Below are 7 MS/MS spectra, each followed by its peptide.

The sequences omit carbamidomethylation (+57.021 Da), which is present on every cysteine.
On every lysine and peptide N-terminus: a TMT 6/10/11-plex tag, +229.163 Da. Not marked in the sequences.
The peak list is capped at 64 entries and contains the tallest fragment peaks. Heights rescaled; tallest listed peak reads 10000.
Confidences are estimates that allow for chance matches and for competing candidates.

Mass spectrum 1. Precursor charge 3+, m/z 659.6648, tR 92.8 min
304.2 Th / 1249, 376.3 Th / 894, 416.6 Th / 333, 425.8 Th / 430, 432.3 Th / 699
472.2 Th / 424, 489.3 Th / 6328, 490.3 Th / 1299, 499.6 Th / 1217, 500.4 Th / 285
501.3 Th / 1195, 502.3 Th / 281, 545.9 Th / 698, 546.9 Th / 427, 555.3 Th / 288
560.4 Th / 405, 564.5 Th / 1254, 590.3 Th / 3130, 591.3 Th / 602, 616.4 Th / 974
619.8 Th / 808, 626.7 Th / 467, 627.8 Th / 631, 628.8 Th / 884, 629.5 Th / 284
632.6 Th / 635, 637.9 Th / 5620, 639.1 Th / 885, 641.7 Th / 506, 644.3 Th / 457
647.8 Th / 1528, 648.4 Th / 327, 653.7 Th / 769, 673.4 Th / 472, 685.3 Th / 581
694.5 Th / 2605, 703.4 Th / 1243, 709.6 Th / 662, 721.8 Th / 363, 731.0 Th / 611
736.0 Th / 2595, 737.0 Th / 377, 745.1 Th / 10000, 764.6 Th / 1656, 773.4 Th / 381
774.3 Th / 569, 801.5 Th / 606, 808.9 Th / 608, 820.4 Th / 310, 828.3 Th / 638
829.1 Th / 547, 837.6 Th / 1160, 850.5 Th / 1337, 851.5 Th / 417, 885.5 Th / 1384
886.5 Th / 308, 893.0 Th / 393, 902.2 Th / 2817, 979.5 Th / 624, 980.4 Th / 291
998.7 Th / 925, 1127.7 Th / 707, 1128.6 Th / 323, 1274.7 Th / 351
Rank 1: TAVDGPDLEM(ox)LTGQER
Match probability: 0.99
Precursor error: +0.1 ppm | Backbone bonds with an ion: 12 of 15 | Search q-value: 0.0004 | Taxon: Homo sapiens
Ions assigned: y2+ = 304.2; y7++ = 425.8; y3+ = 432.3; y4-NH3+ = 472.2; y4+ = 489.3; b8++ = 499.6; b3+ = 501.3; b3+ isotope = 502.3; b9-H2O++ = 555.3; b9++ = 564.5; y5+ = 590.3; y5+ isotope = 591.3; b4+ = 616.4; b10-H2O++ = 628.8; b10++ = 637.9; b5+ = 673.4; b11++ = 694.5; y6+ = 703.4; b12-H2O++ = 736.0; b12++ = 745.1; b13-H2O++ = 764.6; b13++ = 773.4; b14++ = 837.6; y7+ = 850.5; y7+ isotope = 851.5; b7+ = 885.5; b7+ isotope = 886.5; b15-H2O++ = 893.0; b15++ = 902.2; y8+ = 979.5; y8+ isotope = 980.4; b8+ = 998.7; b9+ = 1127.7; b9+ isotope = 1128.6; b10+ = 1274.7

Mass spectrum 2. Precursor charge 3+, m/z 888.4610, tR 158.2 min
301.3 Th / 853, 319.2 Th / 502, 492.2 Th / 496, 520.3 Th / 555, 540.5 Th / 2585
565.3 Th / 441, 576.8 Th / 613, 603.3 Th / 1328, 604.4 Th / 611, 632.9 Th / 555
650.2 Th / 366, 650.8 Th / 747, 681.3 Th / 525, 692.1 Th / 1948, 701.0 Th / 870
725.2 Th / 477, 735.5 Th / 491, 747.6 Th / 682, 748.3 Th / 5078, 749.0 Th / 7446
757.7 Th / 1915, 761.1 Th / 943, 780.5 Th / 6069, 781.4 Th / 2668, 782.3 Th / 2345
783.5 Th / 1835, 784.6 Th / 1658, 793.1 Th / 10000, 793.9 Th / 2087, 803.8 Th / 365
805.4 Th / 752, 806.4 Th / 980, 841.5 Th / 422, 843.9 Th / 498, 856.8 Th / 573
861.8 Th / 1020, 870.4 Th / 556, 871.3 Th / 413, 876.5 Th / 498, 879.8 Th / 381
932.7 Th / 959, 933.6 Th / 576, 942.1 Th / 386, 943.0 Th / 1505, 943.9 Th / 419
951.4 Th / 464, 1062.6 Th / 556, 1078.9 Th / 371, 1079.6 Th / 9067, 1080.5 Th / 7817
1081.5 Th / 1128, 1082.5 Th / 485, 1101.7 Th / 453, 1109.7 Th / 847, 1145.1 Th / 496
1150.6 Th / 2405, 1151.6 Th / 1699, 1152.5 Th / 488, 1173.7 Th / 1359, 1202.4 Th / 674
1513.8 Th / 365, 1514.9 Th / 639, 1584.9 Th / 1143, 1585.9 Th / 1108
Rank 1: APPWVPAM(ox)GFTLAPSLGCFVGSR
Match probability: 0.99
Precursor error: +0.3 ppm | Backbone bonds with an ion: 10 of 22 | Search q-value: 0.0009 | Taxon: Homo sapiens
Ions assigned: b1+ = 301.3; y3+ = 319.2; y10++ = 540.5; y5+ = 565.3; b4+ = 681.3; b11-H2O++ = 692.1; b11++ = 701.0; y6+ = 725.2; y14-H2O++ = 747.6; b12-H2O++ = 748.3; b12++ = 757.7; b5+ = 780.5; b5+ isotope = 781.4; b13++ = 793.1; b14++ = 841.5; b16-H2O++ = 932.7; y10-NH3+ = 1062.6; y10+ = 1079.6; y10+ isotope = 1080.5; y11+ = 1150.6; y11+ isotope = 1151.6; b12+ = 1513.8; b13+ = 1584.9; b13+ isotope = 1585.9

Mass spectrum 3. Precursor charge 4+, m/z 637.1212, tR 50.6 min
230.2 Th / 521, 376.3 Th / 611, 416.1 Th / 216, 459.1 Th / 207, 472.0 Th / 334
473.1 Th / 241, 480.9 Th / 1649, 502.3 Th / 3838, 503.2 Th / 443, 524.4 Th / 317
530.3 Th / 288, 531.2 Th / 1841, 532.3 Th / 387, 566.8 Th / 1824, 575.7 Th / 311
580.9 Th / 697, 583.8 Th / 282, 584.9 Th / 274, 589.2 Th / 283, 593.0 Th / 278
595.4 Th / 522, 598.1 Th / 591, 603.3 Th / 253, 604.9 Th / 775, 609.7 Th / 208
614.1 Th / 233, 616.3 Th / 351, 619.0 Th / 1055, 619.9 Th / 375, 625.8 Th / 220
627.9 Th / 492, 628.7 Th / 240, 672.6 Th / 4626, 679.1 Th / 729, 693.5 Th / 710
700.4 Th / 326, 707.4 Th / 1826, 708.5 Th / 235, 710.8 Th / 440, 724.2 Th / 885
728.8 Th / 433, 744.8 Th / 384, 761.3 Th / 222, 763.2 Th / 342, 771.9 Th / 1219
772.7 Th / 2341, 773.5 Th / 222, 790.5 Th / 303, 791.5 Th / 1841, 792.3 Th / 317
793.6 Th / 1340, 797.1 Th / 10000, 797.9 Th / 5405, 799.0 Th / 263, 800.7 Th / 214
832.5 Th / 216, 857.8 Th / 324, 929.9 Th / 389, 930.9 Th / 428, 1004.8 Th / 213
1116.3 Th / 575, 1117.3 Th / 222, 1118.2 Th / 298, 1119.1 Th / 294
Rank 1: GEDKDEGPVAEQVKK
Match probability: 0.99
Precursor error: -0.5 ppm | Backbone bonds with an ion: 9 of 14 | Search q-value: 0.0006 | Taxon: Homo sapiens
Ions assigned: y1+ = 376.3; b2+ = 416.1; y4++ = 480.9; b5++ = 502.3; b3+ = 531.2; b3+ isotope = 532.3; b6++ = 566.8; b7++ = 595.4; y12+++ = 672.6; y8++ = 679.1; b9++ = 693.5; y9++ = 707.4; b14+++ = 724.2; y10++ = 771.9; b11++ = 793.6; y3+ = 832.5

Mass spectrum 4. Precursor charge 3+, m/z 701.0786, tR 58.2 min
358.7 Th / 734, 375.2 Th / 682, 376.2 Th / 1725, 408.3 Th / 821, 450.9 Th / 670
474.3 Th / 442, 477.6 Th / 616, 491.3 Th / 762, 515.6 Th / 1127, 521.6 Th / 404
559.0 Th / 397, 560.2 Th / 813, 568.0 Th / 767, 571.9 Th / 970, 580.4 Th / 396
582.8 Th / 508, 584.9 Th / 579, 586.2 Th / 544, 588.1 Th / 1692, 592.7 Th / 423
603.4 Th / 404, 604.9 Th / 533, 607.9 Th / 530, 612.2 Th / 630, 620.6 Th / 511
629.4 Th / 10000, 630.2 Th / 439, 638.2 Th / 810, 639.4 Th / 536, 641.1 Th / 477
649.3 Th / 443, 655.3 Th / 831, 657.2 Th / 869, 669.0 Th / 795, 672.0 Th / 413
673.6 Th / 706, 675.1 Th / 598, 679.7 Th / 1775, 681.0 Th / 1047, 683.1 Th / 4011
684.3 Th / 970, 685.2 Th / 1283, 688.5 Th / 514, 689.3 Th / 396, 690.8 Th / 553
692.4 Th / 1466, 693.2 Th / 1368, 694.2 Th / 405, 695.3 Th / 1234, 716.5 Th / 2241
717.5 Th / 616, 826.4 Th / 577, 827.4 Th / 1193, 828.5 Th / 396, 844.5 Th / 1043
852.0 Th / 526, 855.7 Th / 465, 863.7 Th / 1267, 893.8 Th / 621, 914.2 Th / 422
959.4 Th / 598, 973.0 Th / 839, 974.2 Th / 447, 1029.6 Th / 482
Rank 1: KNNLTLDQPQDK
Match probability: 0.99
Precursor error: -0.4 ppm | Backbone bonds with an ion: 7 of 11 | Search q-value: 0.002 | Taxon: Homo sapiens
Ions assigned: y1+ = 376.2; b3++ = 408.3; y2+ = 491.3; b5++ = 515.6; b6++ = 571.9; b7++ = 629.4; a2+ = 673.6; precursor-H2O+++ = 695.3; y4+ = 716.5; y4+ isotope = 717.5; y5-NH3+ = 827.4; y5-NH3+ isotope = 828.5; y5+ = 844.5; b11++ = 863.7; y6+ = 959.4; b5+ = 1029.6

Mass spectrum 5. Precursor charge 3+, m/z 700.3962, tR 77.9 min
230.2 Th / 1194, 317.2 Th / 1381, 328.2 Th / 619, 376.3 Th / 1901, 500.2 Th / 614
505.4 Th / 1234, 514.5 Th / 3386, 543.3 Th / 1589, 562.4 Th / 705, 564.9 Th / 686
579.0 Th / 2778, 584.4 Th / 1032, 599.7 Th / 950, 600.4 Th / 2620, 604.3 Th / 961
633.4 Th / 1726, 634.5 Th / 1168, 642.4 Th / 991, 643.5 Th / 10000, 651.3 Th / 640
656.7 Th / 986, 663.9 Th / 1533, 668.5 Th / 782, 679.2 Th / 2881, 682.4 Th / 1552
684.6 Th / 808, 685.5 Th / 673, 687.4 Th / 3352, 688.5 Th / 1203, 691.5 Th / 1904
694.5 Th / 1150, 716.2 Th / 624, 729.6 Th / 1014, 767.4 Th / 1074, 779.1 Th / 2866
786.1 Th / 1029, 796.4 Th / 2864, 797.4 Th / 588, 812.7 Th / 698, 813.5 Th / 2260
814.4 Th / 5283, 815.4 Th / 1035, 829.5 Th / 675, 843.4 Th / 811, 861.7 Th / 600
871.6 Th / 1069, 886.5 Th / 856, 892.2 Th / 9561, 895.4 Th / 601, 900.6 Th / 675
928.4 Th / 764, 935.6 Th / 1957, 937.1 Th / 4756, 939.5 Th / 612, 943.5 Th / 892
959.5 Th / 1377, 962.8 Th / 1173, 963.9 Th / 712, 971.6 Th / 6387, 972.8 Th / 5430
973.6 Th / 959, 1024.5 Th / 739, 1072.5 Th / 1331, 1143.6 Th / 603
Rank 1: SPEVGDEEALRPLTK
Match probability: 0.99
Precursor error: -0.4 ppm | Backbone bonds with an ion: 9 of 14 | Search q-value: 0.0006 | Taxon: Homo sapiens
Ions assigned: b1+ = 317.2; y1+ = 376.3; y7-H2O++ = 505.4; y7++ = 514.5; b3+ = 543.3; y8++ = 579.0; b4+ = 642.4; y9++ = 643.5; y4+ = 687.4; y4+ isotope = 688.5; precursor-H2O+++ = 694.5; y11++ = 729.6; y12++ = 779.1; b6-H2O+ = 796.4; b6-H2O+ isotope = 797.4; b6+ = 814.4; b6+ isotope = 815.4; y13++ or y5+ = 843.4; y14++ = 892.2; b7+ = 943.5; b8+ = 1072.5; b9+ = 1143.6

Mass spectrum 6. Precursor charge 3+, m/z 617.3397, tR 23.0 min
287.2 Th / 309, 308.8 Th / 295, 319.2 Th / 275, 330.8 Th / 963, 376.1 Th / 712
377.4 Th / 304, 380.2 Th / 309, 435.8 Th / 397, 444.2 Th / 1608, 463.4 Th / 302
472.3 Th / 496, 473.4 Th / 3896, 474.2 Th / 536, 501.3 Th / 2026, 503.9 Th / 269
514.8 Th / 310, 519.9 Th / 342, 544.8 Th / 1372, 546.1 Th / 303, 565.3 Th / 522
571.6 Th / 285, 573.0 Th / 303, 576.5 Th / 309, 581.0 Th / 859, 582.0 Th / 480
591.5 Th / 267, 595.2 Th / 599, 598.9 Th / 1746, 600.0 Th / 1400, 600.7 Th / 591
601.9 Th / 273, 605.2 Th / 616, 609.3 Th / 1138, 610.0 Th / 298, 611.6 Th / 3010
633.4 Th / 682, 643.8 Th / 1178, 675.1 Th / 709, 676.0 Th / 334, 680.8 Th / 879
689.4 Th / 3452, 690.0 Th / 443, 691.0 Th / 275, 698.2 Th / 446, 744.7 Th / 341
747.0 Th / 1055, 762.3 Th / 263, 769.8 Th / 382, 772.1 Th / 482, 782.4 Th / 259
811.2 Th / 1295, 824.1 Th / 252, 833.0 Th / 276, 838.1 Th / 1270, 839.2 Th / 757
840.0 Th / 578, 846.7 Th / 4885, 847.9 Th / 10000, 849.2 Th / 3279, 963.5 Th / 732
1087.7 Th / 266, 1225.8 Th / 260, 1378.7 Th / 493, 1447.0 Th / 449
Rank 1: GKNENSECPK
Match probability: 0.99
Precursor error: +0.0 ppm | Backbone bonds with an ion: 7 of 9 | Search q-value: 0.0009 | Taxon: Homo sapiens
Ions assigned: b1+ = 287.2; y1+ = 376.1; b4++ = 444.2; y2+ = 473.4; y2+ isotope = 474.2; b5++ = 501.3; b6++ = 544.8; b7++ = 609.3; precursor-H2O+++ = 611.6; y3+ = 633.4; b8++ = 689.4; y4+ = 762.3; y9++ = 782.4; y6+ = 963.5

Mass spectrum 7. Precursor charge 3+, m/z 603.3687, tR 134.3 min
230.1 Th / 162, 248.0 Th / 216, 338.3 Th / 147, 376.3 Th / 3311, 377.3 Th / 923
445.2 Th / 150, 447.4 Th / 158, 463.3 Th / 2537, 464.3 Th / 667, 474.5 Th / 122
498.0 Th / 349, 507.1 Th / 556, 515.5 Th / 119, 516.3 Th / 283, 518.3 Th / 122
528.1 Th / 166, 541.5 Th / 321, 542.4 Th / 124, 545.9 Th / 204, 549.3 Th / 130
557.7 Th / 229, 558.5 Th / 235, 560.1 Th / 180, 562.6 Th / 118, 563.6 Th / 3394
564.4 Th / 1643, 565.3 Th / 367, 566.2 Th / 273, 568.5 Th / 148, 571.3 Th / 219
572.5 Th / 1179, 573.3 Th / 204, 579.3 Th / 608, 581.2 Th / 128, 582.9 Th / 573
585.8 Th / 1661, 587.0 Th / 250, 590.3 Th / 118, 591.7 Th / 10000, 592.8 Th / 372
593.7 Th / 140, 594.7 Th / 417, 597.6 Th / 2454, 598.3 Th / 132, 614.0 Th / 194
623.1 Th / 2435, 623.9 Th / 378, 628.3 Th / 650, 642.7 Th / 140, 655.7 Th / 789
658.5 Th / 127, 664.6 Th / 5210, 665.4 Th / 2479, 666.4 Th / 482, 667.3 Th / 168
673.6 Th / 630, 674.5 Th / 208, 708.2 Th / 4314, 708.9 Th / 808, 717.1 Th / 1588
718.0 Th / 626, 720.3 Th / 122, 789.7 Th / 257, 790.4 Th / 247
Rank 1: VWILTSTLTTSK
Match probability: 0.99
Precursor error: -1.0 ppm | Backbone bonds with an ion: 5 of 11 | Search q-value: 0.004 | Taxon: Homo sapiens
Ions assigned: y1+ = 376.3; y1+ isotope = 377.3; y2+ = 463.3; y2+ isotope = 464.3; b8-H2O++ = 563.6; y3+ = 564.4; y3+ isotope = 565.3; b8++ = 572.5; precursor-H2O+++ = 597.6; b9++ = 623.1; b3+ = 628.3; b10-H2O++ = 664.6; y4+ = 665.4; y4+ isotope = 666.4; b11-H2O++ = 708.2; b11++ = 717.1

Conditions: Biological source: Homo sapiens. Recorded for this sample: strain: SH-SY5Y; material: cell lysate; extract: streptavidin enrichment of probe-labelled proteins. Proteolysis: trypsin. Fragment spectra were generated by CID and measured on Orbitrap Fusion Lumos. Expect fragment mass errors of up to 0.5 m/z.